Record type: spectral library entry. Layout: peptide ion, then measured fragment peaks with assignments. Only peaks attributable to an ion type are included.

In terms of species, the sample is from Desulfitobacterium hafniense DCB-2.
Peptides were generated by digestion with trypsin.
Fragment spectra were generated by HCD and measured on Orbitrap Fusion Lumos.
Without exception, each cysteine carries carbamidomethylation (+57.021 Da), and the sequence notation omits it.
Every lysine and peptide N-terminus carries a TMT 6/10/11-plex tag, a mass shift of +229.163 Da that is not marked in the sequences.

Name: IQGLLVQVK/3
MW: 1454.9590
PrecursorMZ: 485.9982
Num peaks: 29
101.072 36 immonium Q
185.167 44 int LV-CO
200.142 35 int VQ-CO
213.162 14 int LV
228.137 74 int VQ
230.173 215 tag ion
299.175 11 int QGL
315.263 70 a1
343.259 136 b1
359.254 15 y1-NH3
376.281 798 y1
443.324 13 a2
471.319 165 b2
475.350 592 y2
500.346 40 a3
528.341 792 b3
585.400 54 y3-H2O
586.384 245 y3-NH3
603.410 393 y3
613.431 350 a4
641.426 999 b4
685.454 11 y4-NH3
702.480 107 y4
726.517 87 a5
754.512 561 b5
815.566 11 y5
825.587 13 a6
853.582 69 b6
981.641 15 b7
Chance of being right: 0.99

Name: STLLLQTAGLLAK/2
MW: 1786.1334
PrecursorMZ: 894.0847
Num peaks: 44
215.141 44 int TL
230.116 54 int QT
230.172 817 tag ion
242.152 56 int LQ
289.210 105 a1
317.205 243 b1
325.190 57 int LQT-H2O
328.226 61 int TLL
343.201 51 int LQT
376.279 498 y1
390.259 143 a2
400.243 64 b2-H2O
418.254 645 b2
447.317 498 y2
456.285 43 int LLQT
503.344 345 a3
513.329 93 b3-H2O
531.339 970 b3
560.402 306 y3
616.428 147 a4
644.424 999 b4
673.489 105 y4
729.513 44 a5
730.510 326 y5
757.509 456 b5
801.547 234 y6
857.574 41 a6
858.574 41 a6 iso1
885.570 348 b6
902.594 252 y7
903.597 253 y7 iso1
986.616 133 b7
987.619 155 b7 iso1
1013.631 93 y8-NH3
1014.631 105 y8-NH3 iso1
1030.653 192 y8
1039.645 52 b8-H2O
1040.642 55 b8-H2O iso1
1057.652 61 b8
1058.656 80 b8 iso1
1114.675 153 b9
1143.737 146 y9
1144.742 174 y9 iso1
1227.760 59 b10
Chance of being right: 0.99